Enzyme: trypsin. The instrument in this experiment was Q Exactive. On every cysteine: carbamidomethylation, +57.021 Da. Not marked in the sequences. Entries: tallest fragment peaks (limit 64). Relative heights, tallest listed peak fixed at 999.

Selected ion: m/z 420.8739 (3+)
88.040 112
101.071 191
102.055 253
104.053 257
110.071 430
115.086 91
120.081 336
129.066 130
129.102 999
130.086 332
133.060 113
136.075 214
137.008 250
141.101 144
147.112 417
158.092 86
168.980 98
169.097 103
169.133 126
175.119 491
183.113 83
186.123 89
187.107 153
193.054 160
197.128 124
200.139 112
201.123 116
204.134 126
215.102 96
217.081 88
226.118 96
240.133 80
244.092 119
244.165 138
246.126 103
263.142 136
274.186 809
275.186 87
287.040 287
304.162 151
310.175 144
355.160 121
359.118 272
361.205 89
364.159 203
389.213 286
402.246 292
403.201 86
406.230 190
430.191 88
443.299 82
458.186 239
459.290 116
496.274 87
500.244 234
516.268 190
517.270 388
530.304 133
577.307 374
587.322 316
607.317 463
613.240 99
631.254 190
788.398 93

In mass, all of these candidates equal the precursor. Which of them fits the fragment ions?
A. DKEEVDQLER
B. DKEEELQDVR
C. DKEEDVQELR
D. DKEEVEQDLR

Candidate B.

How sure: 0.99
Annotation: 175.119: y1, 274.186: y2, 389.213: y3, 517.270: y4, 631.254: b5, 158.092: y1-NH3, 500.244: y4-NH3, 226.118: b2-H2O, 355.160: b3-H2O, 613.240: b5-H2O, 364.159: b6-NH3 2+, 88.040: a1, 101.071: Q immonium, 102.055: E immonium